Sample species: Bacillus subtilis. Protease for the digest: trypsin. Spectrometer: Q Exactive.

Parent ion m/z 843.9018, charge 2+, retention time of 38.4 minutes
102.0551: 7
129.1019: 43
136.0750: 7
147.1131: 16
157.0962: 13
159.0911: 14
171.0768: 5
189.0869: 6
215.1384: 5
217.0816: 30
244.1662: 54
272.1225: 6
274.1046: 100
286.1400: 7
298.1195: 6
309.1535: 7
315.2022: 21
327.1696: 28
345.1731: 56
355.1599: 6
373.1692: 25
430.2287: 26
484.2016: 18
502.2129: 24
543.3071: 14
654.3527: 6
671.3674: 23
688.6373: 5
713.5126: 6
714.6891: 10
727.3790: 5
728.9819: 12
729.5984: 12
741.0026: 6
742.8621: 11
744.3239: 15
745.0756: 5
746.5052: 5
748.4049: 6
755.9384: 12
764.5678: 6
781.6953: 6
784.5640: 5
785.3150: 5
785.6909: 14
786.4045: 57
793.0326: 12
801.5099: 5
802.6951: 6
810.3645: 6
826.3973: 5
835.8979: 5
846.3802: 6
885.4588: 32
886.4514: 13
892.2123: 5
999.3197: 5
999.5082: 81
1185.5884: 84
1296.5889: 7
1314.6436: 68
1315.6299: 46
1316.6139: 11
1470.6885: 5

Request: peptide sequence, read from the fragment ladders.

The precursor m/z of 843.9018 at charge 2+ translates to a neutral mass of 1685.789 Da.

y ions, from the C-terminus, starting at water plus a proton (19.018):
y1 147.1131: +128.0953 = K
y2 244.1662: +97.0531 = P
y3 315.2022: +71.0360 = A
y4 430.2287: +115.0265 = D
y5 543.3071: +113.0784 = L/I
y6 671.3674: +128.0603 = Q
y7 786.4045: +115.0371 = D
y8 885.4588: +99.0543 = V
y9 999.5082: +114.0494 = N
y10 1185.5884: +186.0802 = W
y11 1314.6436: +129.0552 = E
The gap from the last y ion to the whole peptide (MH+) is 372.15, which corresponds to a mass that would fit W + W

b ions: N-terminus first, starting mass one proton (1.007):
b2 217.0816: +216.0743 = tentatively D + T, or E + S, order unknown
b3 274.1046: +57.0230 = G
b4 373.1692: +99.0646 = V
b5 502.2129: +129.0437 = E

That gives (216.0743 Da)GVEWNVDQLDAPK; these steps do not settle the rest. L is written for L/I.

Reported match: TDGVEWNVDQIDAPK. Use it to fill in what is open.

TD accounts for the 216.0743 gap (calc. 216.075).
Total: 1685.790 Da calculated, 1685.789 Da from the precursor.

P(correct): 99%
Peak labels:
147.1131,y1
244.1662,y2
315.2022,y3
430.2287,y4
543.3071,y5
671.3674,y6
786.4045,y7
885.4588,y8
999.5082,y9
1185.5884,y10
1314.6436,y11
217.0816,b2
274.1046,b3
373.1692,b4
502.2129,b5
129.1019,y1-H2O
654.3527,y6-NH3
355.1599,b4-H2O
484.2016,b5-H2O
785.3150,b7-NH3
189.0869,a2
157.0962,internal GV
272.1225,internal DGV
286.1400,internal GVE
102.0551,immonium E
159.0911,immonium W